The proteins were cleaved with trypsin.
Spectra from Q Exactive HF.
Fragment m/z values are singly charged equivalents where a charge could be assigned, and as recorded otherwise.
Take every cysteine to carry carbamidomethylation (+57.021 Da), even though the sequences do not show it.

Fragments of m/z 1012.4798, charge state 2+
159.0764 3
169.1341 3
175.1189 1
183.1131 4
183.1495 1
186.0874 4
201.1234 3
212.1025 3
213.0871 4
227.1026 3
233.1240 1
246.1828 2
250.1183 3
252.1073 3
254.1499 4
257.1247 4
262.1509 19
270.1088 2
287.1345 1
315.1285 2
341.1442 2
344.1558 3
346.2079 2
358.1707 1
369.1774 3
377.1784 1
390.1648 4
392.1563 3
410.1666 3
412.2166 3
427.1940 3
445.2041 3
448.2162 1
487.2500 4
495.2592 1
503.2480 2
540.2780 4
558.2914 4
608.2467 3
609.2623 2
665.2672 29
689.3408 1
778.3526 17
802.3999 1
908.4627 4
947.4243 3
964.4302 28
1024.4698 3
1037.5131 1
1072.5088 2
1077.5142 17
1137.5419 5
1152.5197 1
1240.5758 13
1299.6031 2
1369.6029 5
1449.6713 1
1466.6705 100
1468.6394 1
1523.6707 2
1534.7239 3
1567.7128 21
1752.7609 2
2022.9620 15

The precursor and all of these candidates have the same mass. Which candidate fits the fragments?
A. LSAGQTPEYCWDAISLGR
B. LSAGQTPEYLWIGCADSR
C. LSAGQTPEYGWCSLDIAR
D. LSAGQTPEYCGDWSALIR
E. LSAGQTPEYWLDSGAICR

Answer B: LSAGQTPEYLWIGCADSR. Matched b and y ion counts: 8 for A, 14 for B, 8 for C, 8 for D and 9 for E.

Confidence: very strong
Explained peaks:
159.0764: int. SA
175.1189: y1
183.1131: b2-H2O
186.0874: int. GQ
201.1234: b2
227.1026: int. PE
254.1499: b3-H2O
257.1247: int. AGQ
262.1509: y2
287.1345: int. GQT
344.1558: int. SAGQ
358.1707: int. AGQT
377.1784: y3
390.1648: int. PEY
448.2162: y4
503.2480: int. PEYL
540.2780: b6-H2O
558.2914: b6
608.2467: y5
665.2672: y6
778.3526: y7
947.4243: y17-NH3++
964.4302: y8
1077.5142: y9
1240.5758: y10
1466.6705: y12
1567.7128: y13